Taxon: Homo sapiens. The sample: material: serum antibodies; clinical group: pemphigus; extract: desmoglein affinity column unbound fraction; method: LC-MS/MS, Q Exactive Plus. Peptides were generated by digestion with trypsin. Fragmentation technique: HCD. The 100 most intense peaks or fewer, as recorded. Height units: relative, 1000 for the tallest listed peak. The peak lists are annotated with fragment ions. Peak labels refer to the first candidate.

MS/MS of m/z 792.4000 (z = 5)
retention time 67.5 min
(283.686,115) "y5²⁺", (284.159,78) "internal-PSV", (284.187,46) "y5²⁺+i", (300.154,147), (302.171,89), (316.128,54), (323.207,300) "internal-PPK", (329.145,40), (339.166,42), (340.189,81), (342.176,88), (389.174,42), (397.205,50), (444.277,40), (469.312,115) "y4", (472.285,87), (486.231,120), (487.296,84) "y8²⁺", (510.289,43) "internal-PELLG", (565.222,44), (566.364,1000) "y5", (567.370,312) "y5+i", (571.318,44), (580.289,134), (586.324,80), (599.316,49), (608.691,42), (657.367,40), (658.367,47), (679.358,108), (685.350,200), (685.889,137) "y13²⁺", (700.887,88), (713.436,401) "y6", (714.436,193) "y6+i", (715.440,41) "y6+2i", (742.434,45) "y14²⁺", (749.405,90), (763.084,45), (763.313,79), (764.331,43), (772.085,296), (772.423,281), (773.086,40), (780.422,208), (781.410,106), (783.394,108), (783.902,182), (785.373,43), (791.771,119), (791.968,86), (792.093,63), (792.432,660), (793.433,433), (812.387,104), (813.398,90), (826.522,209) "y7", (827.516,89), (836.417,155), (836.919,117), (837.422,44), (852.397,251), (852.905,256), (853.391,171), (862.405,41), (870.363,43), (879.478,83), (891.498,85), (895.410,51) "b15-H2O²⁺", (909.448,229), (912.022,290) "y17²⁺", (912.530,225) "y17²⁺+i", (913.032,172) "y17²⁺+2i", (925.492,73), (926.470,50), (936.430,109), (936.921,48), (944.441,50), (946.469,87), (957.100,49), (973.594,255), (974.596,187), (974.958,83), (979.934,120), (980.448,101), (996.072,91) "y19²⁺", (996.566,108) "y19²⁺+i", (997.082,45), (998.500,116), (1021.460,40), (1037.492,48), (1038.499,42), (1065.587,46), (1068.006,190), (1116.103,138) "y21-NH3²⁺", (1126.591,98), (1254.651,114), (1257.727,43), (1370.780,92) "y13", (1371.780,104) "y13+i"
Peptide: [+42.0106]-KVEPKSC[+57.0215]DKTHTC[+57.0215]PPC[+57.0215]PAPELLGGPSVFLFPPKPK (confidence 0.90)
Mods: acetylation on the N-terminus, carbamidomethylation on C7, carbamidomethylation on C13 and carbamidomethylation on C16; Calculated monoisotopic mass: 3956.9991 Da; Explained intensity: 34%